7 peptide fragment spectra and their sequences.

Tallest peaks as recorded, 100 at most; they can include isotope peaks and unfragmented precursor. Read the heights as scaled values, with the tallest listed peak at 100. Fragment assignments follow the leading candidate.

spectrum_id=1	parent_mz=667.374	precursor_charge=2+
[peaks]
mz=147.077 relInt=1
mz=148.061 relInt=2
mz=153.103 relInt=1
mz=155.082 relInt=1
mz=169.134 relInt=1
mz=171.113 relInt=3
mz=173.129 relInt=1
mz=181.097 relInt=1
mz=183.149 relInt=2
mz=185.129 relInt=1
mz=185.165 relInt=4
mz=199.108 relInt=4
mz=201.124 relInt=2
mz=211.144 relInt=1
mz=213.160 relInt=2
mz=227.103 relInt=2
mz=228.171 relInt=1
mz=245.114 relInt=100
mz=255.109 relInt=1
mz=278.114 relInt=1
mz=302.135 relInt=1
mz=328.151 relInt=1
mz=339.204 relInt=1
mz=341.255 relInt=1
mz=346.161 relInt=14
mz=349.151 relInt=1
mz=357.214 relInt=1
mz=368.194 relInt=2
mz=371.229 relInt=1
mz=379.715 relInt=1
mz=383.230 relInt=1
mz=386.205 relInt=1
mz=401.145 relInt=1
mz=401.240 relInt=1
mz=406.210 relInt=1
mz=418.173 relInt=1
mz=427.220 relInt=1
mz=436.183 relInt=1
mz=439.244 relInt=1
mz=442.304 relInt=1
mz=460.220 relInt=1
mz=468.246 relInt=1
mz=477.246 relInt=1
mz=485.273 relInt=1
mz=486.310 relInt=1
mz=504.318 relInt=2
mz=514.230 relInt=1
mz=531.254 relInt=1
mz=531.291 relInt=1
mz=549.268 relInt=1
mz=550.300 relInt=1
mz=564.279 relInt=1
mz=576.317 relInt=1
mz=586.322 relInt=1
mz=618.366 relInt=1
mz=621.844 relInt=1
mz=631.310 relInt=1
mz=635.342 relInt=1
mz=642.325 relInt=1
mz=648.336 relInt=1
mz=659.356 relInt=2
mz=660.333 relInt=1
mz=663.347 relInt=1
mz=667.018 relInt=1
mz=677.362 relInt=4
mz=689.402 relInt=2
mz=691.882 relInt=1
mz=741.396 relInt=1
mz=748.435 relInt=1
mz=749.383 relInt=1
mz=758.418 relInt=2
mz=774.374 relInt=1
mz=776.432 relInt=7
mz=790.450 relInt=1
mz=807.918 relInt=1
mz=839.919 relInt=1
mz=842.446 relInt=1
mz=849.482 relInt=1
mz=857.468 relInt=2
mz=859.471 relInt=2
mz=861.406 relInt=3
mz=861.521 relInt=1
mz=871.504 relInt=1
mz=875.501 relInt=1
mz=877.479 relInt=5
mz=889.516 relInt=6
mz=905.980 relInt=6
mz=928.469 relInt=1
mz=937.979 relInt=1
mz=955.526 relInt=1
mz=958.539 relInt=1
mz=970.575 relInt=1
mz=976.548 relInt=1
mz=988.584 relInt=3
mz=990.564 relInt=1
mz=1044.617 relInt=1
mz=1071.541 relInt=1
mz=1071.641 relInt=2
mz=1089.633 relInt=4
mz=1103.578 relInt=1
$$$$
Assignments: 245.114: y2, 346.161: y3, 776.432: b7, 889.516: b8, 199.108: int TP, 185.165: a2, 1089.633: b10, 171.113: int TP-CO, 988.584: b9, 148.061: y1, 689.402: b6, 504.318: b4, 227.103: y2-H2O, 758.418: b7-H2O, 213.160: b2, 201.124: int SL, 618.366: b5, 477.246: int KYNA, 278.114: int YN, 349.151: int YNA, 871.504: b8-H2O, 861.521: a8, 401.240: int SLVT, 386.205: int NASL, 328.151: y3-H2O, 748.435: a7, 228.171: int VK, 173.129: int SL-CO, 1103.578: y10-H2O, 427.220: y4-H2O, 970.575: b9-H2O, 181.097: int TP-H2O, 379.715: b7-H2O²⁺, 371.229: int ASLV, 436.183: int YNAS, 341.255: b3, 406.210: int KYN, 486.310: b4-H2O
Call: IVKYNASLVTPE 99%
Formula: C61H100N14O19
Precursor neutral mass: 1332.733 Da
Stretches of unproven order: I1-V2

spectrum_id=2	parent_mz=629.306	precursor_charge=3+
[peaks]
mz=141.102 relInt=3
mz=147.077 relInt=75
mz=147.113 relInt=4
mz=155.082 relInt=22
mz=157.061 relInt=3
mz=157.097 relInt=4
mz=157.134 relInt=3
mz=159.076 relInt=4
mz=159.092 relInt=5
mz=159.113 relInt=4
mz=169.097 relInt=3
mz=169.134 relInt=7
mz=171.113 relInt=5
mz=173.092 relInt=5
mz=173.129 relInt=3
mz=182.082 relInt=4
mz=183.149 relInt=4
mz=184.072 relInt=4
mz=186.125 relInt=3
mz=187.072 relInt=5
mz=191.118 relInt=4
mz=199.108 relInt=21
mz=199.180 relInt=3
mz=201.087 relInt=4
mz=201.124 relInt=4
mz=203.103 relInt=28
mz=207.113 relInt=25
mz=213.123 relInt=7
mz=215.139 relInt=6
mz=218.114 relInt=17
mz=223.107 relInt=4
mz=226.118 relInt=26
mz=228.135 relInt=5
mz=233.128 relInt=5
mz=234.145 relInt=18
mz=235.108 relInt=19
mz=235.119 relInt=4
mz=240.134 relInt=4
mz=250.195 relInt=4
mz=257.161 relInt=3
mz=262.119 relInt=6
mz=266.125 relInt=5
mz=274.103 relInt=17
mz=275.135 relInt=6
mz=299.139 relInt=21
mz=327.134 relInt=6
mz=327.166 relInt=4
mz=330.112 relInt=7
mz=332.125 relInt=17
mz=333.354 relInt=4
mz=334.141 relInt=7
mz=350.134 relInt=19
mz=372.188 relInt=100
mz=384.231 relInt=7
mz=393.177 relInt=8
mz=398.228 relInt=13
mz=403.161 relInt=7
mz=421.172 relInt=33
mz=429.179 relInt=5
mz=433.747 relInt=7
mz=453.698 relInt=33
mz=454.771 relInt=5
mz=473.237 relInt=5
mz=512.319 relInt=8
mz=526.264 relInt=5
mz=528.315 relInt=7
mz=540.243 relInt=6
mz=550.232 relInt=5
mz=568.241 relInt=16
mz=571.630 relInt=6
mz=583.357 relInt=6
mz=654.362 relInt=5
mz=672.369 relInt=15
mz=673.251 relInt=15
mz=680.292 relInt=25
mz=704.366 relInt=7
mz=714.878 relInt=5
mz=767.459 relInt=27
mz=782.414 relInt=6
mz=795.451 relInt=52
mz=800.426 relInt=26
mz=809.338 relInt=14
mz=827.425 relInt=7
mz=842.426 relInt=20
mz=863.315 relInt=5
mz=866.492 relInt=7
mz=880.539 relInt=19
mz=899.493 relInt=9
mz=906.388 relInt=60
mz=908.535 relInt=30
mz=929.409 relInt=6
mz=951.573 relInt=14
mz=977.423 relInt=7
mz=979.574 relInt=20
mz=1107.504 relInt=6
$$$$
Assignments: 372.188: y4, 147.077: y1, 421.172: b4, 800.426: y8, 226.118: int PGA, 207.113: a2, 350.134: b3, 235.108: b2, 218.114: y2, 332.125: b3-H2O, 274.103: int SDA, 568.241: b5, 672.369: y7, 899.493: y9, 393.177: a4, 403.161: b4-H2O, 334.141: int DAF, 540.243: a5, 275.135: y3, 782.414: y8-H2O, 550.232: b5-H2O, 654.362: y7-H2O, 526.264: y6-H2O, 473.237: y5, 327.166: int ATPG, 201.087: y2-NH3
Call: FSDAFFNSAVQKATPGAQ 99%
Formula: C85H124N22O27
Precursor neutral mass: 1884.896 Da
Stretches of unproven order: F1-S2, F6-A9, K12-A13

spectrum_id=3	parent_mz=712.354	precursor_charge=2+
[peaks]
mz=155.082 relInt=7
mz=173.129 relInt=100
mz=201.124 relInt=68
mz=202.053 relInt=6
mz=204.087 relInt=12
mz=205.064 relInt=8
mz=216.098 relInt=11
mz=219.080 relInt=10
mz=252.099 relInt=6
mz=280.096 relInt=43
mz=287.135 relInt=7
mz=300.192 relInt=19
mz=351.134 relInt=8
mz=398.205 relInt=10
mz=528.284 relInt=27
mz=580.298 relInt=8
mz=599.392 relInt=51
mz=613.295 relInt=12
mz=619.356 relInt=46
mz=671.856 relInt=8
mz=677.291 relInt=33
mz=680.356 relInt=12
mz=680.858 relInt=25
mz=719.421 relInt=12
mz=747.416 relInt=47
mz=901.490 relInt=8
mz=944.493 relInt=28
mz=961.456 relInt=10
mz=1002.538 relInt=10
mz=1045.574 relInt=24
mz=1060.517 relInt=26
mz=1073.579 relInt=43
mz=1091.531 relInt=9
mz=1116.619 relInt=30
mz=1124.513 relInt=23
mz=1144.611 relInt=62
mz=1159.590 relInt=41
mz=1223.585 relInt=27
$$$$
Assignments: 173.129: a2, 201.124: b2, 1144.611: b11, 747.416: b6, 619.356: b5, 280.096: y3, 1073.579: b10, 1159.590: y12-CH4SO, 677.291: y8, 1116.619: a11, 1223.585: y12, 528.284: b10-H2O²⁺, 1060.517: y11-CH4SO, 1045.574: a10, 1124.513: y11, 300.192: b3, 680.356: precursor-CH4SO²⁺, 613.295: y8-CH4SO, 719.421: a6, 216.098: y3-CH4SO, 398.205: int PGTAA, 219.080: int AM[Oxidation], 1002.538: b9, 961.456: y10, 351.134: y4, 901.490: b8, 205.064: int M[Oxidation]G, 155.082: int PG, 287.135: y4-CH4SO
Call: TVVYRQPGTAAM[Oxidation]GG 99%
Formula: C60H98N18O20S
Precursor neutral mass: 1422.693 Da
Stretches of unproven order: T1-V2, P7-G8, M12-G14

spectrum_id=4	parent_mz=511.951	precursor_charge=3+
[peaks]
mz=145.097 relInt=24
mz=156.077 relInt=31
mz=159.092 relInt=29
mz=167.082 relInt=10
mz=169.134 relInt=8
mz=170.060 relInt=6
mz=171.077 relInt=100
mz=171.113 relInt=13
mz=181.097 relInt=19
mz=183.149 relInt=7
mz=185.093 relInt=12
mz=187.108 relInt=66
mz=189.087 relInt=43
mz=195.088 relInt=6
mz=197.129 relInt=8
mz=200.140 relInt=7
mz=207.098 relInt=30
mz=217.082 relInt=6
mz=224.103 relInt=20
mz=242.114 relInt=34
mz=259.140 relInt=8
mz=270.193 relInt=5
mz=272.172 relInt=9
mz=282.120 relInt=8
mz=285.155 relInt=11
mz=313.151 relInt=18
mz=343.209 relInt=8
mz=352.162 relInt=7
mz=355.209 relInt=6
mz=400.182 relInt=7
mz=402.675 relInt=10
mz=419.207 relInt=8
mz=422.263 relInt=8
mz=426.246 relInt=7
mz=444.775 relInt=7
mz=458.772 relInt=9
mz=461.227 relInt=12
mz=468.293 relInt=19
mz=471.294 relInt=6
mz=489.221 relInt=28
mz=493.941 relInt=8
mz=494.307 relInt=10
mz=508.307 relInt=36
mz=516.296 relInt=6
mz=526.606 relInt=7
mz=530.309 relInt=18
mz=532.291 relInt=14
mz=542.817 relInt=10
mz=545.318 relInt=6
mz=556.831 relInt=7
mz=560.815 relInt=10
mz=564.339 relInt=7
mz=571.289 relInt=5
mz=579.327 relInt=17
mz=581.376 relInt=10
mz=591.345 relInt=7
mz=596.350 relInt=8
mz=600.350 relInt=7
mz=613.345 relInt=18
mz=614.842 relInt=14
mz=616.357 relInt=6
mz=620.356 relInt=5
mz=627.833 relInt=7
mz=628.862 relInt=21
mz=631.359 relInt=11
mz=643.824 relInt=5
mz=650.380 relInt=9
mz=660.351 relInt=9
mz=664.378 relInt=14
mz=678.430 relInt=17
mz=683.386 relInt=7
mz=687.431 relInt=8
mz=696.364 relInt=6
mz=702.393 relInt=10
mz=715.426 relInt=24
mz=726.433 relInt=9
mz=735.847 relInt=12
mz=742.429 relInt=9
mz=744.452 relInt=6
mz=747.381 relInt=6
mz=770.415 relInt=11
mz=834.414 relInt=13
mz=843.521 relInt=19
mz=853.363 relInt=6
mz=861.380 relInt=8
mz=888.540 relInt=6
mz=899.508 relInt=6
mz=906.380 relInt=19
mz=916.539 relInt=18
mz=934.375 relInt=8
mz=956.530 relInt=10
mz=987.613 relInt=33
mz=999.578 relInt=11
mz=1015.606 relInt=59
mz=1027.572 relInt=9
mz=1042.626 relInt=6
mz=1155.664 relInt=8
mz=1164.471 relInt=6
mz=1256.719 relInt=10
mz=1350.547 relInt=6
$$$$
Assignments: 1015.606: b10, 189.087: y2-H2O, 508.307: b10²⁺, 242.114: int PSG, 987.613: a10, 207.098: y2, 145.097: a2, 628.862: b13²⁺, 224.103: int PSG-H2O, 916.539: b9, 313.151: int PSGA, 664.378: b14²⁺, 1256.719: b13, 458.772: b9²⁺, 600.350: b12²⁺, 591.345: b12-H2O²⁺, 556.831: b11²⁺, 400.182: int PSGAS, 888.540: a9, 899.508: b9-NH3, 471.294: b5
Call: TAKGLFRAAVPSGAST 90%
Formula: C67H112N20O21
Precursor neutral mass: 1532.831 Da
Stretches of unproven order: T1-L5, F6-A9, S15-T16

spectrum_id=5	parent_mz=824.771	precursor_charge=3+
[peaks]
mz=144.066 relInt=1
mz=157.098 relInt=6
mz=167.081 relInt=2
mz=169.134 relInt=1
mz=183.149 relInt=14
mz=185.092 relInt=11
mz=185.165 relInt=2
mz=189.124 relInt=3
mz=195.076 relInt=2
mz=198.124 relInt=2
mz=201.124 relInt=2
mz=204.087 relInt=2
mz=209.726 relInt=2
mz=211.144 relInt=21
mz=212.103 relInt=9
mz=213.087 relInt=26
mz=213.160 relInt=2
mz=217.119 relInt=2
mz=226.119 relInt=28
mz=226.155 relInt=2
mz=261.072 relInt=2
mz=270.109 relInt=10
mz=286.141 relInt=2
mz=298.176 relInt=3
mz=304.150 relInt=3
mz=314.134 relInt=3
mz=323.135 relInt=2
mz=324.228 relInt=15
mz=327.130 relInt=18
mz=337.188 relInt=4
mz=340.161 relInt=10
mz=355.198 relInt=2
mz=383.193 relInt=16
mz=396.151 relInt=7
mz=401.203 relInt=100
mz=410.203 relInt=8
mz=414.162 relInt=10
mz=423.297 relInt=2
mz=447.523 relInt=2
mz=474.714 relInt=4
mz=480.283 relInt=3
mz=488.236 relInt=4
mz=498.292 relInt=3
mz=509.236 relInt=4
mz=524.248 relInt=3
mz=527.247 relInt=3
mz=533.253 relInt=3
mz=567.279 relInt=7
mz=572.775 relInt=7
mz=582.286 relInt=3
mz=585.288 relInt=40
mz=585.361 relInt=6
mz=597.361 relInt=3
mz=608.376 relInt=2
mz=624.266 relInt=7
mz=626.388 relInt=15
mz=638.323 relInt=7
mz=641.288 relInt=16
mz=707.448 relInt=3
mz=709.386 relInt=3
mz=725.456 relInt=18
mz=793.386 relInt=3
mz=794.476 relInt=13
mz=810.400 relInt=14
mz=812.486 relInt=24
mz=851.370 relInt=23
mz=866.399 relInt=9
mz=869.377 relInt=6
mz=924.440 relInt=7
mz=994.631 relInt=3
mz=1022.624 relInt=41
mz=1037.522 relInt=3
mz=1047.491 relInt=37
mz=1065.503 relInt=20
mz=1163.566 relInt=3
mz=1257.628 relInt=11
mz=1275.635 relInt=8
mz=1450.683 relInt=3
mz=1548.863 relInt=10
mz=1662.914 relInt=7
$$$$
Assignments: 401.203: y4, 1022.624: b10, 585.288: y6, 226.119: int PQ, 213.087: int PD, 812.486: b8, 211.144: int PL, 327.130: int PND, 725.456: b7, 383.193: y4-H2O, 641.288: int PNDSIN, 626.388: b6, 810.400: y8, 183.149: int PL-CO, 794.476: b8-H2O, 185.092: int SP, 270.109: int PDG, 414.162: int PNDS, 340.161: int NPQ, 1548.863: b15, 212.103: int PN, 410.203: int PQPS, 567.279: y6-H2O, 924.440: y9, 1662.914: b16, 157.098: int SP-CO, 488.236: y5, 304.150: y3, 1450.683: y14, 709.386: b14-H2O²⁺, 597.361: int PTVTVV, 527.247: int PNDSI, 498.292: int PTVTV, 1037.522: y10, 707.448: b7-H2O, 994.631: a10, 189.124: y2, 298.176: int PTV, 201.124: int TV, 608.376: b6-H2O, 226.155: b2, 286.141: y3-H2O, 167.081: int SP-H2O, 198.124: int PQ-CO
Call: KPTVTVVSPLPNDSINPQPSPDGL 99%
Formula: C109H178N28O37
Precursor neutral mass: 2471.291 Da
Stretches of unproven order: K1-P2, T3-V6, P9-L10, P11-S14, P17-Q18, G23-L24

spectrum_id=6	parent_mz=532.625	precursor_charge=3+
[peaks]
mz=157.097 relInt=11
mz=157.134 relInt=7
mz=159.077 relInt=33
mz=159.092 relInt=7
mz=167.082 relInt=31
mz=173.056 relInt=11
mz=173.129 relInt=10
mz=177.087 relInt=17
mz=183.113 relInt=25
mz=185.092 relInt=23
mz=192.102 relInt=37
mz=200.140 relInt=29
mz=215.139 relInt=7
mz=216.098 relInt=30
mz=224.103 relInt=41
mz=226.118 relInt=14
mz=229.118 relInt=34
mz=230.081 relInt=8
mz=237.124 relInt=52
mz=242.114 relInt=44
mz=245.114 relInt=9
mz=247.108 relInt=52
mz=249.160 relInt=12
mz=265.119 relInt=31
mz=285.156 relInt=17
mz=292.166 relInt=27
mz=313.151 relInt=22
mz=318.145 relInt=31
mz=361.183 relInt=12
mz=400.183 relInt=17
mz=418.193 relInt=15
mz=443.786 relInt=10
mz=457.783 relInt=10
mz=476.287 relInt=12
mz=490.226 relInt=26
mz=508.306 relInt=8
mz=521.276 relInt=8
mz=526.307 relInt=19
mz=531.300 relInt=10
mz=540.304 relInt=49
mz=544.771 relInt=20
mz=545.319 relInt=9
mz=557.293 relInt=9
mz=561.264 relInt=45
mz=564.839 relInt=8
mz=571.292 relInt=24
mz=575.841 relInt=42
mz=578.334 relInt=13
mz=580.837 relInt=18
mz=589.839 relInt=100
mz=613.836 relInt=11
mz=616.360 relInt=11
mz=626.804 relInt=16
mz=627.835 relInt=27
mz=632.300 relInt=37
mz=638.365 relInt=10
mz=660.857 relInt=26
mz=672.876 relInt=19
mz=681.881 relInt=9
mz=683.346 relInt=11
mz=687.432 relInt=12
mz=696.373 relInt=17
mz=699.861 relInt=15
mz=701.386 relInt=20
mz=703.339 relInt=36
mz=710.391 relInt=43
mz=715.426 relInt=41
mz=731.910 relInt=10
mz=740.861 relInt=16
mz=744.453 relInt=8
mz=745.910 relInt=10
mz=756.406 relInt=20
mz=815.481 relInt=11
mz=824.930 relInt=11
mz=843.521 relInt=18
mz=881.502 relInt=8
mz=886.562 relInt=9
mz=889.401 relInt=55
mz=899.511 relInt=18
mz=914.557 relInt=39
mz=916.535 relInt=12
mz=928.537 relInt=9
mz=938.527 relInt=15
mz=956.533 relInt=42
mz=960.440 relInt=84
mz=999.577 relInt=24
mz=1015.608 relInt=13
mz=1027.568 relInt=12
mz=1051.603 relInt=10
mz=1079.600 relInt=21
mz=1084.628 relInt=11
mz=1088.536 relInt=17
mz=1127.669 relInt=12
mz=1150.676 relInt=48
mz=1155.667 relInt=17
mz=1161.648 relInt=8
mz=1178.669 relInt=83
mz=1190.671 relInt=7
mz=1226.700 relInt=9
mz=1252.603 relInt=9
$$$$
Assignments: 589.839: b11²⁺, 1178.669: b11, 237.124: a2, 247.108: b2-H2O, 540.304: b10²⁺, 1150.676: a11, 242.114: int PSG, 710.391: b14²⁺, 224.103: int PSG-H2O, 159.077: y2-H2O, 265.119: b2, 318.145: b3-H2O, 216.098: y3-H2O, 313.151: int PSGA, 1079.600: b10, 701.386: b14-H2O²⁺, 672.876: b13-H2O²⁺, 580.837: b11-H2O²⁺, 177.087: y2, 400.183: y5-H2O, 418.193: y5, 638.365: b12²⁺, 745.910: b15²⁺, 1051.603: a10, 681.881: b13²⁺, 521.276: b5, 1161.648: b11-NH3
Call: YTAKGLFRAAVPSGAS 99%
Formula: C72H114N20O21
Precursor neutral mass: 1594.853 Da
Stretches of unproven order: Y1-T2, A3-G5, L6-A10

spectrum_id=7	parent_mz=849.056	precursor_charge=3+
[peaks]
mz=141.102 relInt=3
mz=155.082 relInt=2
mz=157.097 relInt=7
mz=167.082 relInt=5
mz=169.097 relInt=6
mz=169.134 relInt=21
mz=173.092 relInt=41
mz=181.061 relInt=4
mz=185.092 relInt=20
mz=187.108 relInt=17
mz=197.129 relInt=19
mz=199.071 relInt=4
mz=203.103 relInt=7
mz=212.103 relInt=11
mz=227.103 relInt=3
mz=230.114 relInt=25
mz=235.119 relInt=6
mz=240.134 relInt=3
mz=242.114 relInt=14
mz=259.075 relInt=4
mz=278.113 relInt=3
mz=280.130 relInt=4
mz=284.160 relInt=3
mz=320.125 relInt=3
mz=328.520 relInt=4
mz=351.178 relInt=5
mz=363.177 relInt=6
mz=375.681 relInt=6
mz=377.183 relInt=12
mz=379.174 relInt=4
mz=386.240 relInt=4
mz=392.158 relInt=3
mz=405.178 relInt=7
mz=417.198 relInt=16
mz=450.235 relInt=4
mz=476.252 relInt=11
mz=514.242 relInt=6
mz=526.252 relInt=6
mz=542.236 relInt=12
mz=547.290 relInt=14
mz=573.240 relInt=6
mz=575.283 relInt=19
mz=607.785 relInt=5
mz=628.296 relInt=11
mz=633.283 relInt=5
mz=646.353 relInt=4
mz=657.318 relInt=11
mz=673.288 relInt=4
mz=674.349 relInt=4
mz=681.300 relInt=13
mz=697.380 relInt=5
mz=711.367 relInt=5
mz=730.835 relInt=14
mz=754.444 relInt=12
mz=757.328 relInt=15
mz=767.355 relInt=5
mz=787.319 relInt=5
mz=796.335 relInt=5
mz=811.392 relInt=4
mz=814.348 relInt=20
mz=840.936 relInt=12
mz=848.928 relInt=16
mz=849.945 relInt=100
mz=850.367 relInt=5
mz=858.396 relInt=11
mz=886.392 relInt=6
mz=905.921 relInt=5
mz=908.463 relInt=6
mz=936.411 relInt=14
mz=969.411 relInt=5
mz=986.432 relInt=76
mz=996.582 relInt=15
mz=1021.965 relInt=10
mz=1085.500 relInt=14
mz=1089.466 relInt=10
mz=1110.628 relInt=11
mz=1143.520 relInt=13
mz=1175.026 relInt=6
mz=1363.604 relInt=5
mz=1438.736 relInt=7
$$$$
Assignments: 986.432: y10, 173.092: y2, 230.114: y3, 169.134: a2, 197.129: b2, 575.283: int PSGYGL, 730.835: b13²⁺, 1085.500: y11, 936.411: y17²⁺, 242.114: int PSG, 542.236: int PSGHY, 657.318: b12²⁺, 212.103: y3-H2O, 405.178: int PSGY, 908.463: b9, 363.177: int PHQ, 1175.026: y22²⁺, 969.411: y10-NH3, 787.319: int PHQNYM[Oxidation], 674.349: b7, 379.174: int PSGH, 646.353: a7, 284.160: b3, 278.113: int GYG, 155.082: y2-H2O
Call: VPSGYGLPHQNYM[Oxidation]VPSGHYSQGPG 90%
Formula: C113H161N31O35S
Precursor neutral mass: 2544.146 Da
Stretches of unproven order: V1-P2, G4-L7, P8-H9, Q10-Y12, P15-Q21, P23-G24

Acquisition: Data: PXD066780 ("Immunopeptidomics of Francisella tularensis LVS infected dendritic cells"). No digest: the peptides were measured without adding a protease. MS/MS acquired on Q Exactive.